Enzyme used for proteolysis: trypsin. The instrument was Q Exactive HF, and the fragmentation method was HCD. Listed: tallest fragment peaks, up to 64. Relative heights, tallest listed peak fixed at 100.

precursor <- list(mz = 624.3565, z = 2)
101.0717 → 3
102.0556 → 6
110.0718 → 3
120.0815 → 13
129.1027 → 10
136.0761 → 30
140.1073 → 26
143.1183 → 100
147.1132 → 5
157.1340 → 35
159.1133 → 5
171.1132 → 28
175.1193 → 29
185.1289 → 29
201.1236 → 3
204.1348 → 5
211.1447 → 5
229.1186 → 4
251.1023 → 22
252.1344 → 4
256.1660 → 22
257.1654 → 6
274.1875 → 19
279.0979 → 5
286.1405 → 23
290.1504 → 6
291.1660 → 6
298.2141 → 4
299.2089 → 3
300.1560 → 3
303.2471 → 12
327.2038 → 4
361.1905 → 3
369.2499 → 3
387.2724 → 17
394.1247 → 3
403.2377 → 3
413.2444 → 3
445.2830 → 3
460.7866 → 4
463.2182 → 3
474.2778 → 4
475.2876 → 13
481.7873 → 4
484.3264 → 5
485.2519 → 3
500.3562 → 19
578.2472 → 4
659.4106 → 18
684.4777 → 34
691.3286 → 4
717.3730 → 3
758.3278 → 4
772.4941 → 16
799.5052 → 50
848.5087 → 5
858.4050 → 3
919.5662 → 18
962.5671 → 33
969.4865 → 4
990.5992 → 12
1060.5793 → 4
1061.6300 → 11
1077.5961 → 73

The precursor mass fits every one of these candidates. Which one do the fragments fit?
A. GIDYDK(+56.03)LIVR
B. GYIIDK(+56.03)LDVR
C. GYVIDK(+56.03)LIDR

A, GIDYDK(+56.03)LIVR. How many b and y ions match? 11 for A, 2 for B and 3 for C.

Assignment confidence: 90%
Fragment ions: 136.0761 -> imm(Y), 143.1183 -> a2, 171.1132 -> b2, 175.1193 -> y1, 201.1236 -> internal ID-CO, 229.1186 -> internal ID, 251.1023 -> internal DY-CO, 274.1875 -> y2, 279.0979 -> internal DY, 286.1405 -> b3, 298.2141 -> internal K(+56.03)L, 300.1560 -> internal DK(+56.03), 387.2724 -> y3, 394.1247 -> internal DYD, 463.2182 -> internal YDK(+56.03), 481.7873 -> y7++, 500.3562 -> y4, 578.2472 -> internal DYDK(+56.03), 684.4777 -> y5, 799.5052 -> y6, 962.5671 -> y7, 1060.5793 -> y8-NH3, 1077.5961 -> y8